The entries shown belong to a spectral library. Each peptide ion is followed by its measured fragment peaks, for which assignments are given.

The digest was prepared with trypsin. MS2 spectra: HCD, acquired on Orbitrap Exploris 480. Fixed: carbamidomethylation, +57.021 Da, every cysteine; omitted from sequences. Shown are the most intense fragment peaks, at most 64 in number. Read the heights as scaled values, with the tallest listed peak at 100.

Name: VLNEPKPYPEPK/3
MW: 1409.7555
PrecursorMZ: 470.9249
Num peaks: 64
110.071 10
120.081 13
129.102 68 y1-H2O
130.086 7 y1-NH3
133.043 7
136.075 10 Y immonium
141.102 4
143.118 15
147.113 14 y1
157.133 4
169.097 4
169.133 6
175.119 6
183.113 4
185.056 4
185.165 75 a2
197.129 4
199.071 6
199.108 4 int(EP-CO)
210.025 4
211.108 4
213.159 20 b2
216.098 19 int(NE-CO)
217.134 5
226.082 10 int(NE-H2O)
226.155 61 y2-H2O
227.102 9 int(EP)
228.134 18 int(LN)
233.128 5 int(PY-CO)
244.093 17 int(NE)
244.165 100 y2
261.123 7 int(PY)
307.009 9
341.146 4 int(NEP)
355.198 7 y3-H2O
357.177 5 y6-NH3++
358.182 8
421.230 15 y7-NH3++
435.750 6
452.251 4 y4-H2O
462.231 4
478.266 15 y8++
486.269 6 int(PKPY)
487.218 11 int(PYPE)
533.782 11 y9-H2O++
591.295 9 y10-NH3++
597.303 4
599.808 23 y10++
602.293 6
615.311 5 y5-H2O
633.326 5 y5
656.351 22 y11++
674.371 8
712.368 19 y6-H2O
728.368 4
729.360 3
730.376 59 y6
744.400 11
770.331 6
773.441 6
823.403 4
858.472 6 y7
955.533 37 y8
1068.536 9
Posterior probability: 0.99